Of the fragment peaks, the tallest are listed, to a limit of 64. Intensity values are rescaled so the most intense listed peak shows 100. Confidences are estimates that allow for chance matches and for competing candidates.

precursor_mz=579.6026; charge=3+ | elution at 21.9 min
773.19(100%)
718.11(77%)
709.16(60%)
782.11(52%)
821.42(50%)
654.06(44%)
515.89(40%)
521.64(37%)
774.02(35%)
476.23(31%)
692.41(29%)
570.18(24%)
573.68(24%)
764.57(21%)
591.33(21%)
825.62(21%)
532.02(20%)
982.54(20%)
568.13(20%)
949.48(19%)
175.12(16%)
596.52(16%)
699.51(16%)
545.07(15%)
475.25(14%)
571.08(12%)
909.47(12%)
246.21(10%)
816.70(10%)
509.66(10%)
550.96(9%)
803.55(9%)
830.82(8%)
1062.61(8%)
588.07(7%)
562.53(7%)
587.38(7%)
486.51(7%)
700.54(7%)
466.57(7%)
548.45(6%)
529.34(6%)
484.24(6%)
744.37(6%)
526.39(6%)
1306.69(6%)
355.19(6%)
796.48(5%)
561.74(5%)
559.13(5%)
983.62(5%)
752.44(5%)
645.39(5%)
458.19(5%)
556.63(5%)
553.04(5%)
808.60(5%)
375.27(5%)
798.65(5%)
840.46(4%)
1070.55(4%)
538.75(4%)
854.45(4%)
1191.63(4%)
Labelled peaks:
m/z 246.21: y2 +AR
m/z 375.27: y3 +E
m/z 476.23: y4 +T
m/z 591.33: y5 +D
m/z 692.41: y6 +T
m/z 821.42: y7 +E
m/z 949.48: y8 +K
m/z 475.25: y8 2+
m/z 1062.61: y9 +L
m/z 532.02: y9 2+
m/z 1191.63: y10 +E
m/z 596.52: y10 2+
m/z 1306.69: y11 +D
m/z 654.06: y11 2+
m/z 718.11: y12 2+ +Q
m/z 521.64: y13 3+ +Q
m/z 825.62: y14 2+ +S
m/z 550.96: y14 3+
m/z 458.19: y4-H2O
m/z 587.38: y10-H2O 2+
m/z 175.12: y1 or b2
m/z 782.11: y13 2+ or b14 2+
Call: SSQQDELKETDTEAR - 0.99
Precursor neutral mass: 1735.786 Da
Residues the ladder does not order: A14-R15

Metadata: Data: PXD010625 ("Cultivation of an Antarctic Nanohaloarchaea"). Cell pellet bead-beaten in RIPA buffer; proteins separated on 3-8% Tris-acetate gel, silver-stained, sliced by size range, reduced, alkylated, trypsin-digested in gel; nanoLC-MS/MS on Orbitrap Fusion Lumos. Proteins were cut into peptides with trypsin. Run on Orbitrap Fusion Lumos. Low-resolution MS/MS; allow 0.5 m/z on fragment masses.